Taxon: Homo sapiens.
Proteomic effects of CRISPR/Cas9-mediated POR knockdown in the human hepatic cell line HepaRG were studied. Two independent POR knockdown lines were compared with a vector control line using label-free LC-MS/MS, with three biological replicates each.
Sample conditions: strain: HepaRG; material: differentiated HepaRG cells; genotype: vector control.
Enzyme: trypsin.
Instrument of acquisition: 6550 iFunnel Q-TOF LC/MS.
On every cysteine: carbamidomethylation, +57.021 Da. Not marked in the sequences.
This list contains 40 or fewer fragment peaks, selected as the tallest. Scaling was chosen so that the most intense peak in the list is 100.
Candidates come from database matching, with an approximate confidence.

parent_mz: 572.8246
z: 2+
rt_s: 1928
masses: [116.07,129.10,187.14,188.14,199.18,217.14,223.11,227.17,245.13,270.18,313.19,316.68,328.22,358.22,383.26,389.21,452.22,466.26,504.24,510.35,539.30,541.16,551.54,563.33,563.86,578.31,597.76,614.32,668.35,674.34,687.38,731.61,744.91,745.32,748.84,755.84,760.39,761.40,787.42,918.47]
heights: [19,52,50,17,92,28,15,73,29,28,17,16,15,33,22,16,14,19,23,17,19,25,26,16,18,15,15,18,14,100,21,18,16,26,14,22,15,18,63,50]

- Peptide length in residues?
  11 residues.

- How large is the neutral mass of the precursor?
  1143.635 Da, the result of (m/z minus 1.00728) times 2.

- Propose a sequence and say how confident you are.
  LLMLGLDNAGK, very strong

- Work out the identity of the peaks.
    199.18 a2
  227.17 b2
  358.22 b3
  389.21 y4
  504.24 y5
  674.34 y7
  787.42 y8
  918.47 y9